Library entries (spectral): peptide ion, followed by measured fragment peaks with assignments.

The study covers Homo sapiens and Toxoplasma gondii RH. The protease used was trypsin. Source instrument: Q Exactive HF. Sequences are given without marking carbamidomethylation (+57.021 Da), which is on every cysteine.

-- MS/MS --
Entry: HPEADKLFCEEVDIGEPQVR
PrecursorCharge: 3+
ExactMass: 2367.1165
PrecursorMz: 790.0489
|m/e|relative abundance (%)|ion|
|---|---|---|
|110.072|4|immonium H|
|175.120|4|y1|
|235.120|5|b2|
|346.150|5|b3-H2O|
|362.136|4||
|380.147|4||
|410.242|5||
|482.274|5|y4-NH3|
|499.300|31|y4|
|541.262|5|PEADK internal|
|550.230|4|b5|
|605.272|5|b10-H2O++|
|614.317|4||
|628.338|7|y5|
|636.337|8||
|654.345|4|PEADKL internal|
|657.413|7||
|660.310|7|b6-H2O|
|665.314|5||
|678.307|7||
|685.365|69|y6|
|714.326|5||
|717.330|6||
|719.341|5||
|730.337|23||
|743.354|5||
|746.345|5||
|755.388|4||
|771.389|8||
|773.402|11|b7-H2O|
|776.848|12|b13-H2O++|
|781.410|8||
|785.469|28||
|798.449|63|y7|
|801.386|19||
|848.423|5||
|871.424|7||
|882.446|10||
|884.544|18||
|888.408|41||
|901.439|7|y15-NH3++|
|913.476|100|y8|
|919.471|8||
|931.457|5||
|938.468|5|b8|
|985.583|35||
|990.008|9||
|998.488|16||
|1012.545|51|y9|
|1036.478|90||
|1058.512|5|y18-H2O++|
|1070.592|6||
|1086.630|71||
|1116.545|20||
|1123.546|7||
|1141.593|41|y10|
|1149.565|66||
|1199.705|16||
|1254.614|11||
|1262.646|18||
|1270.629|31|y11|
|1328.759|15||
|1430.656|31|y12|
|1577.730|41|y13|
How sure: secure